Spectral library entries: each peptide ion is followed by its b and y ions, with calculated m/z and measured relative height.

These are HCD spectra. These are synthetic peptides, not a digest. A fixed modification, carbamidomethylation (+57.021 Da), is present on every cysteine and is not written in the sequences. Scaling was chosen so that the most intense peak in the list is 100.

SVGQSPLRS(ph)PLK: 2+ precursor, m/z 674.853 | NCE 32
147.113 100 y1
187.108 65 b2
244.129 11 b3
260.197 8 y2
357.250 51 y3
372.188 14 b4
445.747 13 y7^2+
459.220 20 b5
581.803 43 y10^2+
825.458 14 b8
890.486 37 y7
977.518 33 y8
992.456 12 b9
1105.577 20 y9
1162.598 30 y10
1202.593 20 b11

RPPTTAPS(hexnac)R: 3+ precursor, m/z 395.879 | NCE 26
175.119 100 y1
254.161 20 b2
312.677 9 b6^2+
553.309 22 b5
624.346 74 b6

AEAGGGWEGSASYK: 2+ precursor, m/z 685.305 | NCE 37
147.113 14 y1
201.087 100 b2
272.124 9 b3
310.176 20 y2
329.146 2 b4
386.167 1 b5
397.208 27 y3
443.188 1 b6
464.214 1 y8^2+
468.245 17 y4
555.277 11 y5
612.299 55 y6
629.268 2 b7
741.341 38 y7
927.421 10 y8
984.442 9 y9
1041.464 10 y10
1098.485 18 y11
1169.522 12 y12

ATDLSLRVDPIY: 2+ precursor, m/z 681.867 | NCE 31
173.092 22 b2
182.081 44 y1
288.119 33 b3
295.165 8 y2
379.214 2 b7^2+
392.218 24 y3
401.203 7 b4
486.261 23 b9^2+
488.235 4 b5
507.245 4 y4
534.788 24 b10^2+
591.330 4 b11^2+
757.420 15 b7
762.414 9 y6
856.489 11 b8
875.499 14 y7
962.531 36 y8
971.516 100 b9
1068.568 30 b10
1075.615 12 y9
1181.652 31 b11
1190.642 22 y10

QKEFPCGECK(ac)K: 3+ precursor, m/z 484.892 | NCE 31
147.113 21 y1
257.161 2 b2
315.666 2 b5^2+
317.218 19 y2
386.203 2 b3
412.175 3 y6^2+
460.702 37 y7^2+
477.249 42 y3
533.272 9 b4
534.236 2 y8^2+
606.292 17 y4
630.325 10 b5
662.805 3 y10^2+
663.313 100 y5
823.344 36 y6
920.396 22 y7
1067.465 2 y8

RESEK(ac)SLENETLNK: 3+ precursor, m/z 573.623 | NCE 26
147.113 8 y1
261.156 24 y2
286.151 5 b2
336.669 34 b5^2+
359.690 5 y6^2+
373.183 3 b3
374.240 14 y3
380.185 35 b6^2+
424.211 3 y7^2+
436.727 7 b7^2+
475.287 23 y4
480.753 10 y8^2+
501.249 18 b8^2+
502.226 19 b4
524.269 3 y9^2+
558.270 2 b9^2+
604.330 20 y5
609.322 3 y10^2+
622.791 16 b10^2+
672.331 49 b5
673.315 9 b11^2+
718.373 87 y6
759.363 93 b6
847.416 100 y7
872.447 37 b7
960.500 26 y8
1001.490 18 b8
1047.532 26 y9
1115.533 3 b9
1244.575 1 b10

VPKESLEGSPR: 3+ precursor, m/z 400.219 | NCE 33
136.589 3 y2^2+
175.119 13 y1
180.106 2 y3^2+
197.128 4 b2
272.172 27 y2
359.204 9 y3
416.225 100 y4
501.764 30 y9^2+
541.298 17 b5
545.268 64 y5
550.291 39 y10^2+
654.382 4 b6
658.352 13 y6
745.384 51 y7
874.427 89 y8
1002.521 15 y9

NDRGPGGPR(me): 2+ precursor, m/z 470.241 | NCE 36
189.135 20 y1
230.077 10 b2
249.145 13 y5^2+
277.656 5 y6^2+
286.187 7 y2
343.209 9 y3
355.706 100 y7^2+
386.178 19 b3
400.230 11 y4
413.220 7 y8^2+
443.200 8 b4
497.283 33 y5
554.305 74 y6
597.274 9 b6
654.295 42 b7
751.348 10 b8

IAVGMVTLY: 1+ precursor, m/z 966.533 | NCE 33
182.081 4 y1
185.128 27 b2
284.197 15 b3
295.165 18 y2
341.218 37 b4
396.213 6 y3
472.259 100 b5
571.327 23 b6
672.375 21 b7
782.412 2 y7
785.459 5 b8

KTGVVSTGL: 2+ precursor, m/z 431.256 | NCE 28
132.102 60 y1
189.123 100 y2
230.150 4 b2
243.158 2 b5^2+
287.171 2 b3
290.171 30 y3
365.708 3 b8^2+
377.203 28 y4
386.240 31 b4
476.271 14 y5
485.308 55 b5
572.340 22 b6
632.361 1 y7
673.388 47 b7
730.409 64 b8

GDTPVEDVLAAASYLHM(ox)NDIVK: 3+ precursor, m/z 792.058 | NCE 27
147.113 10 y1
173.056 10 b2
246.181 8 y2
274.103 22 b3
359.265 4 y3
436.718 4 y7^2+
493.260 4 y8^2+
588.335 2 y5
618.308 4 y10^2+
653.827 8 y11^2+
689.345 16 y12^2+
724.864 29 y13^2+
735.371 39 y6
781.406 35 y14^2+
813.362 4 b8
830.940 12 y15^2+
872.429 22 y7
888.453 35 y16^2+
952.975 100 y17^2+
985.514 10 y8
1002.509 39 y18^2+
1051.035 90 y19^2+
1101.559 4 y20^2+
1148.577 6 y9
1235.609 8 y10
1306.646 6 y11
1377.683 6 y12
1448.720 4 y13

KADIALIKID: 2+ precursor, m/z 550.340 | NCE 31
200.139 13 b2
247.129 54 y2
315.166 21 b3
375.224 46 y3
427.279 4 b8^2+
428.250 15 b4
483.821 69 b9^2+
488.308 21 y4
499.287 15 b5
601.392 12 y5
612.372 54 b6
672.429 19 y6
725.456 100 b7
785.513 6 y7
853.551 35 b8
900.540 13 y8
971.577 12 y9

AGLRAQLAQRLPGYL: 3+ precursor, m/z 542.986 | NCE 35
129.066 2 b2
132.102 34 y1
295.165 9 y2
299.177 3 b6^2+
355.719 2 b7^2+
398.251 4 b4
449.239 6 y4
469.288 4 b5
533.317 35 b10^2+
589.859 12 b11^2+
597.347 15 b6
638.386 2 b12^2+
666.897 100 b13^2+
693.404 2 y12^2+
710.431 9 b7
718.425 4 y6
748.428 36 b14^2+
749.946 2 y13^2+
778.457 4 y14^2+
781.468 4 b8
846.483 13 y7
909.526 2 b9
917.520 6 y8

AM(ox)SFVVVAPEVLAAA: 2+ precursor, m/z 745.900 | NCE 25
161.092 28 y2
219.080 17 b2
232.129 22 y3
306.112 9 b3
345.213 10 y4
444.282 3 y5
453.180 16 b4
552.249 49 b5
651.317 60 b6
670.377 84 y7
741.414 100 y8
750.385 91 b7
821.423 67 b8
840.483 8 y9
939.551 6 y10
1047.518 23 b10
1146.586 44 b11
1259.670 14 b12
1330.708 8 b13